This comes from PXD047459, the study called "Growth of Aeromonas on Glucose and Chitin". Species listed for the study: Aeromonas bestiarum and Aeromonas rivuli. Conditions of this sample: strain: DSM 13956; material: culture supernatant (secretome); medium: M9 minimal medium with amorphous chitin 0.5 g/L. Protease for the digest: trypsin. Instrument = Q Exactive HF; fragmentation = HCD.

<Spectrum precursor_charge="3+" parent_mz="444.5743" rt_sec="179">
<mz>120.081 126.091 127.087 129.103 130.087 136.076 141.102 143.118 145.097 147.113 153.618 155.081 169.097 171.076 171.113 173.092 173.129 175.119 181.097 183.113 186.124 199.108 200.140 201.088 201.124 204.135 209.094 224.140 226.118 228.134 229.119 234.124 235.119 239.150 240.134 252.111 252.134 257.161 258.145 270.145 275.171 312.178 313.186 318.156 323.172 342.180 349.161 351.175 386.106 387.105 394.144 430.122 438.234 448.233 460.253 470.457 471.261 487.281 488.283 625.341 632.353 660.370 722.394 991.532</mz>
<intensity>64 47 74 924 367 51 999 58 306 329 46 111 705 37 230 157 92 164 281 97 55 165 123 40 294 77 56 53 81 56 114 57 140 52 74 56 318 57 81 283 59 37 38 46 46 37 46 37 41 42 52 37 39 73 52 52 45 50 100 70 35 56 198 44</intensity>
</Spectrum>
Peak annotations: [(147.113, "y1+ +K"), (275.171, "y2+ +Q"), (488.283, "y4+ +NV"), (625.341, "y5+ +H"), (722.394, "y6+ +P"), (991.532, "y9+ +PAT"), (169.097, "b2+ +AP"), (270.145, "b3+ +T"), (438.234, "b5+ +AP"), (129.103, "y1-H2O+"), (130.087, "y1-NH3+"), (257.161, "y2-H2O+"), (258.145, "y2-NH3+"), (471.261, "y4-NH3+"), (252.134, "b3-H2O+"), (323.172, "b4-H2O+"), (141.102, "a2+"), (145.097, "internal TA-CO"), (155.081, "internal TA-H2O"), (171.113, "internal PT-CO"), (173.092, "internal TA"), (181.097, "internal PT-H2O"), (199.108, "internal PT"), (200.140, "internal VQ-CO"), (228.134, "internal VQ"), (235.119, "internal PH"), (240.134, "internal APA"), (252.111, "internal HN"), (342.180, "internal NVQ"), (349.161, "internal PHN"), (351.175, "internal HNV"), (448.233, "internal PHNV")]
Matches:
  APTAPATPHNVQK - confident
Modifications: none
Precursor error: +1.3 ppm
Intensity explained: 75%
Bond coverage: 9 of 12
Measured neutral mass: 1330.701 Da
Residues whose order the peaks leave open: A1-P2, A6-T7, N10-V11